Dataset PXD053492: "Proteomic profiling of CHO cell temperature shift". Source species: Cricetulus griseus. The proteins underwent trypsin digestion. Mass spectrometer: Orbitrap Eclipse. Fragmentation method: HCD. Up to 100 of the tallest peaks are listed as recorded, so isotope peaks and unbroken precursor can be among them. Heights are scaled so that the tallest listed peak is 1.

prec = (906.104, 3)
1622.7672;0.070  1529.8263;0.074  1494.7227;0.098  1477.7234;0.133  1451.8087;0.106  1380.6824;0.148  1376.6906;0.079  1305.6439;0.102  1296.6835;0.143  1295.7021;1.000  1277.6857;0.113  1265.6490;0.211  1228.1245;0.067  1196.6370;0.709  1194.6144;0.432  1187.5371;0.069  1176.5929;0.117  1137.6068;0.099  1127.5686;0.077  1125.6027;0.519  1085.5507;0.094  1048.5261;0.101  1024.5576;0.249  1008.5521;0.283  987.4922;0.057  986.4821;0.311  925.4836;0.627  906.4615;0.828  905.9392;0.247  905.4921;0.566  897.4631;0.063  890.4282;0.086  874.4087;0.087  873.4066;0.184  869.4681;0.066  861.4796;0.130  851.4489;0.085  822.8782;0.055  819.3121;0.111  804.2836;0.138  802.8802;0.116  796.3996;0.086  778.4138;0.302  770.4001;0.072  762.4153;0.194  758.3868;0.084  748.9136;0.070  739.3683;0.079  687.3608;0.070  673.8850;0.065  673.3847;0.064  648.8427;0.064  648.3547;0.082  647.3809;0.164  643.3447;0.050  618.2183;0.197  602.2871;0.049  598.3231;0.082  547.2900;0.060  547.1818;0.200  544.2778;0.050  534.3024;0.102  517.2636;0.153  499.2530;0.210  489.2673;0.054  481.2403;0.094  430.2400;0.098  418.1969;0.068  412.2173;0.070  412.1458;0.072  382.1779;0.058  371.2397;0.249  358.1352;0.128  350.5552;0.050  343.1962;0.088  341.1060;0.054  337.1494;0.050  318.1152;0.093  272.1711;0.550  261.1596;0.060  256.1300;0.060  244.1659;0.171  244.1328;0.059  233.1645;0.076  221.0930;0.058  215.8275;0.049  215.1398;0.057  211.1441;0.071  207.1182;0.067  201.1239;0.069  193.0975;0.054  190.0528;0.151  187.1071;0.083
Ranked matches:
  SEASEWEPTAVSFPLVLDDVNPSAR	fairly high, 90%
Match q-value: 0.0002; Measured neutral mass: 2715.290 Da; Order not shown by the fragments: S1-E7, P8-V11, S12-F13, P14-L15, P22-R25
Fragment assignments: 430.24 -> y4, 544.28 -> y5, 643.34 -> y6, 758.39 -> y7, 873.41 -> y8, 986.48 -> y9, 1085.55 -> y10, 1295.70 -> y12, 648.35 -> y12++, 1529.83 -> y14, 819.31 -> b7, 1187.54 -> b11, 1277.69 -> y12-H2O, 874.41 -> y8 isotope, 987.49 -> y9 isotope
Likely interfering peptide: SSVSGVVATVFGATGFLGR (2+), giving 517.26 -> b6, 925.48 -> y9, 1024.56 -> y10, 1125.60 -> y11, 1196.64 -> y12, 1451.81 -> y15